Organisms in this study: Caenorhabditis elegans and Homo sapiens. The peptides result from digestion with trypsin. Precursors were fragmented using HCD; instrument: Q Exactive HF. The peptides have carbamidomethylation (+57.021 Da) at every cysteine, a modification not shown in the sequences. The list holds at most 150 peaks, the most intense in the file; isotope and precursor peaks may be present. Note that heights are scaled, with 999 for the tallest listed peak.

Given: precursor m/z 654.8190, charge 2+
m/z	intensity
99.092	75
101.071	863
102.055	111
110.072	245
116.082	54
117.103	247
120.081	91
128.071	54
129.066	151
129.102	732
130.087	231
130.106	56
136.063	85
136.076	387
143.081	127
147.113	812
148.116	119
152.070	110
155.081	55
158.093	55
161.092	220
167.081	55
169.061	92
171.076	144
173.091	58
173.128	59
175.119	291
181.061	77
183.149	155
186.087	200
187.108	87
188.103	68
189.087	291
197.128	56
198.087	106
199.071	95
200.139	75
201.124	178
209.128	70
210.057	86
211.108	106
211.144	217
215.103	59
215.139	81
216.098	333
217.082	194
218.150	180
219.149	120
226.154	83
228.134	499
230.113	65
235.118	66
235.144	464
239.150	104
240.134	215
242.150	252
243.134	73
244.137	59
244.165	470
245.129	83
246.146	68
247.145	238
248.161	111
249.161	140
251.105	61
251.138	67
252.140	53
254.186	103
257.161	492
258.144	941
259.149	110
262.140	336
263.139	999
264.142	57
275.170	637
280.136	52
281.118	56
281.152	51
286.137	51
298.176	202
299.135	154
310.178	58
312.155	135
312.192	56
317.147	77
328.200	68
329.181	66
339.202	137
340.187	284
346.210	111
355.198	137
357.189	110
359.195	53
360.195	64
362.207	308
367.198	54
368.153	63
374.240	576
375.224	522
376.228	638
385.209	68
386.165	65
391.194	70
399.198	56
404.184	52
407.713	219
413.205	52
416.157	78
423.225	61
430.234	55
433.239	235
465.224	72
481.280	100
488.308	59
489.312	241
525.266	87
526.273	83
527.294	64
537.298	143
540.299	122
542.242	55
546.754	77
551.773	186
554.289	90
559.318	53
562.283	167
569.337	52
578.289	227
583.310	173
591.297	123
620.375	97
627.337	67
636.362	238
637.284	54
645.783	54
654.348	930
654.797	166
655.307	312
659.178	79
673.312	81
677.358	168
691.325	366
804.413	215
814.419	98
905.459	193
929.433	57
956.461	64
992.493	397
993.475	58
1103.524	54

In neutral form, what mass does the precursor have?
1307.623 Da, found by subtracting 1.00728 from the m/z and multiplying the difference by 2.

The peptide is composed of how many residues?
12 residues long.

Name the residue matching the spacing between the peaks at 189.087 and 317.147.
The gap is 128.060, which matches glutamine (Q), residue mass 128.059.

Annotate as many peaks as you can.
147.11	y1
218.15	y2
346.21	y3
433.24	y4
562.28	y5
691.33	y6
804.41	y7
905.46	y8
992.49	y9
189.09	b2
317.15	b3
404.18	b4
129.10	y1-H2O
130.09	y1-NH3
200.14	y2-H2O
201.12	y2-NH3
328.20	y3-H2O
329.18	y3-NH3
673.31	y6-H2O
1103.52	y10-NH3
551.77	y10-H2O^2
171.08	b2-H2O
299.14	b3-H2O
386.17	b4-H2O
161.09	a2
101.07	imm Q
102.06	imm E
130.11	y1-H2O+i
148.12	y1+i

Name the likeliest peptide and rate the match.
TSQSTIEESQAK 0.99

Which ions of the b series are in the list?
b2, b3 and b4.

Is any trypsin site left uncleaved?
No, none.